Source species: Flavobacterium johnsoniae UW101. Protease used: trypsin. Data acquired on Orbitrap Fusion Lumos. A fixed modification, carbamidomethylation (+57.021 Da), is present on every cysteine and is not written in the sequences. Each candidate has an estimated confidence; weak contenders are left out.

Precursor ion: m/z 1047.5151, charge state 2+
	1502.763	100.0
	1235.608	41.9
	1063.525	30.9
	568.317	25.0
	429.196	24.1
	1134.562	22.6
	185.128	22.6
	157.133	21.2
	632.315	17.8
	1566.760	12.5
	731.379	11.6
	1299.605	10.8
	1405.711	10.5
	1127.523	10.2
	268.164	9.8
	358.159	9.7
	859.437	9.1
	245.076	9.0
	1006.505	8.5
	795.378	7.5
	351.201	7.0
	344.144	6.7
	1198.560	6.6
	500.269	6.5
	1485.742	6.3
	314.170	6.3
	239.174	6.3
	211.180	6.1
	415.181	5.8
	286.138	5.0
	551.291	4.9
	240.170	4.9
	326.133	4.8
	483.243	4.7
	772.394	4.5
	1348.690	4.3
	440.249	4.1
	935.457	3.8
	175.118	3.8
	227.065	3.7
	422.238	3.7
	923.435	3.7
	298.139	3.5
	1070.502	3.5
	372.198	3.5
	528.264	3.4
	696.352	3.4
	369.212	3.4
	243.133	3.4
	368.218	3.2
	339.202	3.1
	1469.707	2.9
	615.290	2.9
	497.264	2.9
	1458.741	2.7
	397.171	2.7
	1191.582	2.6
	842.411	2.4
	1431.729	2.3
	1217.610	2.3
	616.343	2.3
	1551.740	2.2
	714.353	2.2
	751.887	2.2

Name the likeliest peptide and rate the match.
ALEDVPGITAGFQYPVNM(ox)R - 99%

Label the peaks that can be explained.
y1 175.118, y5 632.315, y6 795.378, y7 923.435, y8 1070.502, y9 1127.523, y10 1198.560, y11 1299.605, y13 1469.707, y14 1566.760, b2 185.128, b3 314.170, b4 429.196, b5 528.264, y3-64 372.198, y5-64 568.317, y5-17 615.290, y6-64 731.379, y7-64 859.437, y8-64 1006.505, y9-64 1063.525, y10-64 1134.562, y11-64 1235.608, y12-64 1348.690, y13-64 1405.711, y14-64 1502.763, a2 157.133, a5 500.269, PGI internal 268.164, EDV-18 internal 326.133, EDV internal 344.144, LED internal 358.159, PGIT internal 369.212, PGITA internal 440.249

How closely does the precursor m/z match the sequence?
Calculated m/z 1047.5199 implies an error of -4.5 ppm.